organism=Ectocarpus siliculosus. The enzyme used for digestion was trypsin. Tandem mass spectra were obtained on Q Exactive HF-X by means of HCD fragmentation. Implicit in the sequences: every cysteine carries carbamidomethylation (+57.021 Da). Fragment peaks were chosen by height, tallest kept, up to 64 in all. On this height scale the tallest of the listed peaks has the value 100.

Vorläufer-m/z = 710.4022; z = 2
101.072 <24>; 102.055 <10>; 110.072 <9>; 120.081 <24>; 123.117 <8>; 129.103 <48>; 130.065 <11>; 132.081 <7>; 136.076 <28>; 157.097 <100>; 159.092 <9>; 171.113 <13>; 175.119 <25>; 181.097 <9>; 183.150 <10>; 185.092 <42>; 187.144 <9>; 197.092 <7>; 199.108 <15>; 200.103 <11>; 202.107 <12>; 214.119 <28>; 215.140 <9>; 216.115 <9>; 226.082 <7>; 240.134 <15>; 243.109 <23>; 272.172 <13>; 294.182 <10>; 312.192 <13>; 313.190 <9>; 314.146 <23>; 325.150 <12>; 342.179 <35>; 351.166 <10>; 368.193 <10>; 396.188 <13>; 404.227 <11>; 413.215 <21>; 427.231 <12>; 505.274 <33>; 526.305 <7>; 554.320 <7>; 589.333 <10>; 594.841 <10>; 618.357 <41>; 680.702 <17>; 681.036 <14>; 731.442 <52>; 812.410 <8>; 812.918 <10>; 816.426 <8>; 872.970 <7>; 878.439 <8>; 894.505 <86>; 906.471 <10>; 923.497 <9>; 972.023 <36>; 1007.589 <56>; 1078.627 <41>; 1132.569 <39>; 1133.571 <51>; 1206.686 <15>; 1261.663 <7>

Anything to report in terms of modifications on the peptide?
No, none to report.

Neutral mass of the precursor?
First m/z − 1.00728, then × 2: 1418.790 Da.

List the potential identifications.
VNQALYLITTGAR
Certainty: almost certain

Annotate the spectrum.
175.12: y1, 404.23: y4, 505.27: y5, 618.36: y6, 731.44: y7, 894.51: y8, 1007.59: y9, 1078.63: y10, 1206.69: y11, 214.12: b2, 342.18: b3, 413.22: b4, 594.84: y11-H2O(2+), 197.09: b2-NH3, 325.15: b3-NH3, 396.19: b4-NH3, 187.14: IT-CO internal, 200.10: QA internal, 215.14: IT internal, 243.11: NQ internal, 313.19: QAL internal, 314.15: NQA internal, 427.23: NQAL internal, 101.07: Imm-Q, 136.08: Imm-Y

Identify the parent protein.
Small ribosomal subunit protein uS7 domain-containing protein (Esi_0046_0090, D7G1X8), residues 176 to 188.

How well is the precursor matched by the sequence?
The calculated m/z comes out at 710.4014, for an error of +1.2 ppm.